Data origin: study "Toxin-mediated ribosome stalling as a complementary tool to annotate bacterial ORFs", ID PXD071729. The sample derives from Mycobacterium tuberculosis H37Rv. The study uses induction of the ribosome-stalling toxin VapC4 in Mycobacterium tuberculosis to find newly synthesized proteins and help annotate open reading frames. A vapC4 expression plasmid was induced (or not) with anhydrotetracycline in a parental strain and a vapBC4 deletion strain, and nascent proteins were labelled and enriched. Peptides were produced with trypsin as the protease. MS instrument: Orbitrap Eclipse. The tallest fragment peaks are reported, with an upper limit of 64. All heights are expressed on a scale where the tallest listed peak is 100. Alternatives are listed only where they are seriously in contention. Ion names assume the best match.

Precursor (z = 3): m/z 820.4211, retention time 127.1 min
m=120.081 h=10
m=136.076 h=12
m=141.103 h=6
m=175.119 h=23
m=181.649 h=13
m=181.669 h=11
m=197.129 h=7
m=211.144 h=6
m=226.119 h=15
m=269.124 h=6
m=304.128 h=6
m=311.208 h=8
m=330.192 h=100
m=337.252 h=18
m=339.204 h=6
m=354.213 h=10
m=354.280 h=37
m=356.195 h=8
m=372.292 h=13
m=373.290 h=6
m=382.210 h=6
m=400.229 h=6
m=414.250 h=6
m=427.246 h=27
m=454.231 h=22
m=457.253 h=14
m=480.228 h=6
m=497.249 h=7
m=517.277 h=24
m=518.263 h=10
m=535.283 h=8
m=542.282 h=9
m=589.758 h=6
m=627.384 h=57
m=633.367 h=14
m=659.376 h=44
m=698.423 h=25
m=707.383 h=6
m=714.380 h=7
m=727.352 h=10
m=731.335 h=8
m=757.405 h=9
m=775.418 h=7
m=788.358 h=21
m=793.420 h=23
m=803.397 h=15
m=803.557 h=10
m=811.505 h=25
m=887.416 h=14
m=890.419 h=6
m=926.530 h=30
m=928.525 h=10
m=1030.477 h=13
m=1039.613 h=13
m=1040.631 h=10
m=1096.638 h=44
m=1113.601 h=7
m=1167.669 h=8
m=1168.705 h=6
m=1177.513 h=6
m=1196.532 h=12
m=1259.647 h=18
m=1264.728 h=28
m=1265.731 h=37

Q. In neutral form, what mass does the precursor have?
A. The neutral mass is 2458.241 Da, from (m/z − 1.00728) × 3.

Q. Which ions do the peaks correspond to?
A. 175.119 [y1 +R], 627.384 [y5], 698.423 [y6 +A], 811.505 [y7 +L], 926.530 [y8 +D], 1039.613 [y9 +L], 1096.638 [y10 +G], 1167.669 [y11 +A], 1264.728 [y12 +P], 356.195 [b4], 542.282 [b5 +W], 727.352 [b8 +GGA], 890.419 [b9 +Y], 1030.477 [b11-H2O], 1177.513 [b12-H2O], 226.119 [int. PAG], 339.204 [int. PAGL], 454.231 [int. PAGLD], 136.076 [imm(Y)], 1265.731 [y12 isotope]

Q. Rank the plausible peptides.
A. {"LGGQWGGAYGTM(+15.99)PAGLDLAPILER": "almost certain"}